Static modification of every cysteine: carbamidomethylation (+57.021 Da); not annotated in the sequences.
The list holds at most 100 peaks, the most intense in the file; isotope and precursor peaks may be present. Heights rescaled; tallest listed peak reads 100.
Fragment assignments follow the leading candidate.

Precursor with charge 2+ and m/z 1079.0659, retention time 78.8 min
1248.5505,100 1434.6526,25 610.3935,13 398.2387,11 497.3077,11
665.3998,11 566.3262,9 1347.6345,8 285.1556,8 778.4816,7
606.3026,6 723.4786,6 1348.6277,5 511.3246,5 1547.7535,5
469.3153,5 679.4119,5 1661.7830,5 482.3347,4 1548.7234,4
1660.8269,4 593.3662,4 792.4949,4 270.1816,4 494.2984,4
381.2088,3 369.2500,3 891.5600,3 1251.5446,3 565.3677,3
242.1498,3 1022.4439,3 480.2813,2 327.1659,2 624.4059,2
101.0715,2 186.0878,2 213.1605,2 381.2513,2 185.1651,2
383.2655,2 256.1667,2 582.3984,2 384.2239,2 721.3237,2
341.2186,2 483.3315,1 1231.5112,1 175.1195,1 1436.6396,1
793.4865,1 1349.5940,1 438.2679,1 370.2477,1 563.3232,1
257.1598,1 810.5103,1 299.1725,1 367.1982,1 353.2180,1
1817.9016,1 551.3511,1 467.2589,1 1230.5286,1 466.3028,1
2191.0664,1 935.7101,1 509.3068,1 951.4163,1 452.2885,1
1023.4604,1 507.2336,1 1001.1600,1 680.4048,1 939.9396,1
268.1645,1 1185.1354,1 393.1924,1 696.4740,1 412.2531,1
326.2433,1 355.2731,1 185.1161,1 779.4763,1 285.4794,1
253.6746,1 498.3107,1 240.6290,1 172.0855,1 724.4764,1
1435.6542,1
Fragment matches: 175.1195 y1+ +R, 393.1924 y3+ +SM, 507.2336 y4+ +N, 606.3026 y5+ +V, 721.3237 y6+ +D, 951.4163 y8+ +TE, 1022.4439 y9+ +A, 1248.5505 y11+ +PE, 1347.6345 y12+ +V, 1434.6526 y13+ +S, 1547.7535 y14+ +L, 1660.8269 y15+ +L, 213.1605 b2+ +VI, 341.2186 b3+ +Q, 398.2387 b4+ +G, 497.3077 b5+ +V, 610.3935 b6+ +L, 723.4786 b7+ +L, 810.5103 b8+ +S, 1230.5286 y11-H2O+, 1231.5112 y11-NH3+, 381.2088 b4-NH3+, 480.2813 b5-NH3+, 593.3662 b6-NH3+, 792.4949 b8-H2O+, 793.4865 b8-NH3+, 891.5600 b9-H2O+, 185.1651 a2+, 370.2477 a4+, 469.3153 a5+, 582.3984 a6+, 186.0878 int. QG, 242.1498 int. IQ, 270.1816 int. GVL, 285.1556 int. QGV, 299.1725 int. IQG, 326.2433 int. VLL, 383.2655 int. GVLL, 101.0715 imm Q, 498.3107 b5+ isotope, 724.4764 b7+ isotope, 1348.6277 y12+ isotope, 1435.6542 y13+ isotope
Sequence: VIQGVLLSVPEATEDVNSMR (prob. 0.99)
PTMs: none
Theoretical neutral mass: 2156.1147 Da
Intensity explained: 72%
Cleavages seen: 15 of 19
Protein match: Dynein axonemal heavy chain 7 (Dhc36C, A0A6H2EJG3)
Stretches of unproven order: V1-I2, P10-E11, T13-E14, S18-M19

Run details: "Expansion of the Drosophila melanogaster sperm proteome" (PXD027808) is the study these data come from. Sample species: Drosophila melanogaster. Conditions of this sample: strain: w1118; material: sperm from seminal vesicles; time: 7 days old; medium: cornmeal medium. The digestion used trypsin. Measured on Q Exactive.